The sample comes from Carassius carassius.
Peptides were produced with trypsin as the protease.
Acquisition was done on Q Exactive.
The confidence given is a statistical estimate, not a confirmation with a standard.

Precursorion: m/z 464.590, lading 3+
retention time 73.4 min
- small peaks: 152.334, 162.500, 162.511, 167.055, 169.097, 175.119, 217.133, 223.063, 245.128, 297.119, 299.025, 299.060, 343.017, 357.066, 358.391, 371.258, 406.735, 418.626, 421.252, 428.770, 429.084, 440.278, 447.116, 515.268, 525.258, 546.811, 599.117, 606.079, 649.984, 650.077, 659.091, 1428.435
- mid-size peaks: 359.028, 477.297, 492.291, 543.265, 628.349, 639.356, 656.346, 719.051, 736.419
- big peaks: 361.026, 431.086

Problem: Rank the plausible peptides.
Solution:
1. NNRGTIPFAFVR - 0.99

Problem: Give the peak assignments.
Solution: y1 175.119 | y3 421.252 | y4 492.291 | a5 515.268 | b5-H2O 525.258 | b5 543.265 | a6 628.349 | y5 639.356 | b6 656.346 | y6 736.419

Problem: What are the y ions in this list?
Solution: y1, y3, y4, y5 and y6.

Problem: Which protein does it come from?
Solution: Serine/arginine-rich splicing factor 9 (LOC113054748, A0A6P6KY81, Carassius auratus), residues 37 to 48 (shared; other genes: 1).

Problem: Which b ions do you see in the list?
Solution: b5 and b6.